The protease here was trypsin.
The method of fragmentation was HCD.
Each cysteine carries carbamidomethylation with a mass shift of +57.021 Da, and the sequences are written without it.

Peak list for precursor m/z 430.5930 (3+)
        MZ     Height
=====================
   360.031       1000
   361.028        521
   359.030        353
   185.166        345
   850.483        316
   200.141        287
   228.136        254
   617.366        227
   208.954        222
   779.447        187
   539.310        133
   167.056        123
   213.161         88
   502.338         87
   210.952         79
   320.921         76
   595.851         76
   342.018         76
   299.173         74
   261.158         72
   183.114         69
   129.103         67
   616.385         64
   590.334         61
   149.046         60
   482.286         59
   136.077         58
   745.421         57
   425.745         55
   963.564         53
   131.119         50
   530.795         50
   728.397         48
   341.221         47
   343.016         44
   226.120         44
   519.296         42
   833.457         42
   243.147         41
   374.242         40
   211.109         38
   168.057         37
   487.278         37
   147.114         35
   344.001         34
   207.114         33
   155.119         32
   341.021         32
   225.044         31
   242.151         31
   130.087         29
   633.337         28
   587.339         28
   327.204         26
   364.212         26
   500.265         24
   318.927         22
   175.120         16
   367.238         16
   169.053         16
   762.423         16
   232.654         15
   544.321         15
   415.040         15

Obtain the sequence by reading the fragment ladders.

For precursor m/z 430.5930 and charge 3+: neutral mass 1288.757 Da.

From the C-terminus, the y series, with water plus one proton (19.018) as its origin:
y1 147.114: +128.096 = K
y2 261.158: +114.044 = N
y3 374.242: +113.084 = L/I
y4 502.338: +128.096 = K
y5 616.385: +114.047 = N
y6 779.447: +163.062 = Y
y7 850.483: +71.036 = A
y8 963.564: +113.081 = L/I
From: last y ion; to: whole peptide (MH+); difference: 326.20 = a gap, left open

The b-ion series, read from the N-terminus, with a start of 1.007 (one proton):
b2 213.161: +212.154 = a gap, perhaps L/I + V
b3 327.204: +114.043 = N

These singly charged ions give only part of the sequence: <212.154>NLAYNKLNK. Each L may be isoleucine.

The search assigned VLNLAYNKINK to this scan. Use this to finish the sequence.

212.154 Da is VL, whose residues add up to 212.152.
Peptide mass: 1288.750 Da (calculated).

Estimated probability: 0.99
Assignments:
129.103	y1-18
130.087	y1-17
136.077	Y immonium
147.114	y1
185.166	a2
213.161	b2
243.147	y2-18
261.158	y2
299.173	internal NLA
327.204	b3
341.221	internal LNL
374.242	y3
425.745	y7(2+)
482.286	y8(2+)
502.338	y4
519.296	internal YNKI
530.795	y9-17(2+)
539.310	y9(2+)
587.339	y10-17(2+)
595.851	y10(2+)
616.385	y5
762.423	y6-17
779.447	y6
833.457	y7-17
850.483	y7
963.564	y8